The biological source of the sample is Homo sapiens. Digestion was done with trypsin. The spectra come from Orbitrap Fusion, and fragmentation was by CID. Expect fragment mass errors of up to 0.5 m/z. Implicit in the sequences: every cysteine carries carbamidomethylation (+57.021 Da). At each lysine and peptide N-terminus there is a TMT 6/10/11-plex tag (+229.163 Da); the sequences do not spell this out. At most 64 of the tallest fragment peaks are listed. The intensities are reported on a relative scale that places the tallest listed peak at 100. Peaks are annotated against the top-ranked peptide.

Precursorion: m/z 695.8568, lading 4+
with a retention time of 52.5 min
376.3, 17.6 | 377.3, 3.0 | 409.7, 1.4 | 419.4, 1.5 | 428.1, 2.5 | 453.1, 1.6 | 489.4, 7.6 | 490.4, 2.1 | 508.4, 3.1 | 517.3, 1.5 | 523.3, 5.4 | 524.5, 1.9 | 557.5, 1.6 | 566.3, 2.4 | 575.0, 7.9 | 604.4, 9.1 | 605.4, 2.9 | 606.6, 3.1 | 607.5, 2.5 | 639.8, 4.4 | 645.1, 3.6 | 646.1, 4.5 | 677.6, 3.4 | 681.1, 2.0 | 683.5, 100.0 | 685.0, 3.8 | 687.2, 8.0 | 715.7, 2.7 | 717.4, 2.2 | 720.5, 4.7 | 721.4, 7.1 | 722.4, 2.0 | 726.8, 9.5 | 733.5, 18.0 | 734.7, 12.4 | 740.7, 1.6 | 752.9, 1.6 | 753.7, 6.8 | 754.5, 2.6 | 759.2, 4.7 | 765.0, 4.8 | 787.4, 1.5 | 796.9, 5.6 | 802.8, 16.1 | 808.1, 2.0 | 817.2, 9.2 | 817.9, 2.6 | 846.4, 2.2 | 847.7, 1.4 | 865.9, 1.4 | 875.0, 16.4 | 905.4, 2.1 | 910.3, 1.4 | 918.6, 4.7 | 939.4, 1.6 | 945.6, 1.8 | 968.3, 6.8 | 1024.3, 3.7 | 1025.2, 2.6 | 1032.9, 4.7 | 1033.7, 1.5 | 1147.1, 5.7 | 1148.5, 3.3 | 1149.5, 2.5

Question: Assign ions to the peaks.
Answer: y1 376.3, y1 M+1 377.3, y2 489.4, y2 M+1 490.4, y3 604.4, y3 M+1 605.4, y4 717.4, b4 721.4, b4 M+1 722.4, y12 2+ 817.2, y13 2+ 875.0, b6 905.4, b14 2+ 918.6, b8 1148.5, b8 M+1 1149.5

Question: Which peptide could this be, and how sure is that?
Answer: DFNDPSQDPDFTQVVELDLK
Conf.: 99%

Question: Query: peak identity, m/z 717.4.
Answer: Peak m/z 717.4 -> y4: the last 4 residues (LDLK), charge 1+.

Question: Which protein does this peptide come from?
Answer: Cytoplasmic aconitate hydratase (ACO1, P21399), residues 345 to 364.